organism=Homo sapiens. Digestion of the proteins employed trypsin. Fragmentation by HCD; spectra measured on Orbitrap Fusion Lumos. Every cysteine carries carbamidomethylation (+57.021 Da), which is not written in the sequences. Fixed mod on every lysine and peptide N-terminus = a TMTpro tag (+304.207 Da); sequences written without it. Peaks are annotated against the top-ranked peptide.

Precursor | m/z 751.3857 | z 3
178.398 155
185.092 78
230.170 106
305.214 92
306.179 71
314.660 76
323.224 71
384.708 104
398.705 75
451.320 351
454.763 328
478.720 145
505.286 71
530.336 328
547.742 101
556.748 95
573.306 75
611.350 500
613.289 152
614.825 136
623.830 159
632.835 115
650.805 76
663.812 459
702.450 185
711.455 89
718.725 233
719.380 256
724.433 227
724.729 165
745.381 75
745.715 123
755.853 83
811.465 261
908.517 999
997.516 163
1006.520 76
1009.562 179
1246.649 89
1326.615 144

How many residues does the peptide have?
Number of residues: 14.

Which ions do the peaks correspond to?
451.320 (y1), 611.350 (y2), 306.179 (y2^2), 724.433 (y3), 811.465 (y4), 908.517 (y5), 454.763 (y5^2), 1009.562 (y6), 505.286 (y6^2), 314.660 (b2^2), 398.705 (b4^2), 478.720 (b5^2), 530.336 (b2-H3PO4), 556.748 (b7-H2O^2), 573.306 (b8-H3PO4^2), 613.289 (b8-H2O^2), 1246.649 (b9-H3PO4), 1326.615 (b9-H2O), 623.830 (b9-H3PO4^2), 663.812 (b9-H2O^2), 755.853 (b11-H2O^2), 718.725 (precursor-H3PO4^3), 745.381 (precursor-H2O^3), 745.715 (precursor-NH3^3), 185.092 (int. PS), 305.214 (tag ion)

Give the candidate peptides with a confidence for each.
RS(+79.97)PACSSLTPSLCK, 0.99

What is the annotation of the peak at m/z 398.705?
Peak m/z 398.705 -> b4^2: the first 4 residues (RSPA), charge 2+.